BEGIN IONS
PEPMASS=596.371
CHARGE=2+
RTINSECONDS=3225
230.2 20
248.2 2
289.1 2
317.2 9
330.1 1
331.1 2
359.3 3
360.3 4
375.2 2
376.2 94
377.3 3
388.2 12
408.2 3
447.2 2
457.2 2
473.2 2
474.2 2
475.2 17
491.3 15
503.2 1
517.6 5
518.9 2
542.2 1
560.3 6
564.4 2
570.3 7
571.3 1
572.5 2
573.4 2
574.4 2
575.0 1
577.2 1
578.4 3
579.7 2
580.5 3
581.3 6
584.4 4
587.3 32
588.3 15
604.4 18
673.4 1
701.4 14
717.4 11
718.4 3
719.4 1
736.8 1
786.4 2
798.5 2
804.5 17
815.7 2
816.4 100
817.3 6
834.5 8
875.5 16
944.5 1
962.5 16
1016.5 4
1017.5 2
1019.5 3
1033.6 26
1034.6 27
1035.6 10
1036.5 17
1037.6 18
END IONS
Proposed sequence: [TMT6plex]-SASILDK[TMT6plex]
ID confidence: 99%
Modified residues: a TMT 6/10/11-plex tag on the N-terminus and a TMT 6/10/11-plex tag on K7
Explained intensity: 63%
Bonds covered: 6 of 6
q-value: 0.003
Species: Homo sapiens
Measured neutral mass: 1190.727 Da
Stretches of unproven order: none
Labelled peaks:
  289.1 a1
  317.2 b1
  360.3 a2
  376.2 y1
  377.3 y1 isotope
  388.2 b2
  447.2 a3
  457.2 b3-H2O
  475.2 b3
  491.3 y2
  560.3 a4
  570.3 b4-H2O
  571.3 b4-H2O isotope
  587.3 prec-H2O++
  604.4 y3
  701.4 b5
  717.4 y4
  718.4 y4 isotope
  786.4 y5-H2O
  804.5 y5
  816.4 b6
  817.3 b6 isotope
  875.5 y6

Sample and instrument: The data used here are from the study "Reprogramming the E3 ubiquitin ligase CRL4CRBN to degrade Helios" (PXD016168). Sample: Homo sapiens. Experimental condition: run type: fraction series; strain: Jurkat; material: cells; health: T-cell acute lymphoblastic leukemia cell line; time: 4 hours; tmt channels: vehicle (DMSO) x3, ALV1 1 µM, ALV2 1 µM; fraction: 5. Digestion: trypsin. Acquired on Orbitrap Fusion Lumos with CID. Fragments were measured at unit resolution, so match them within 0.5 m/z.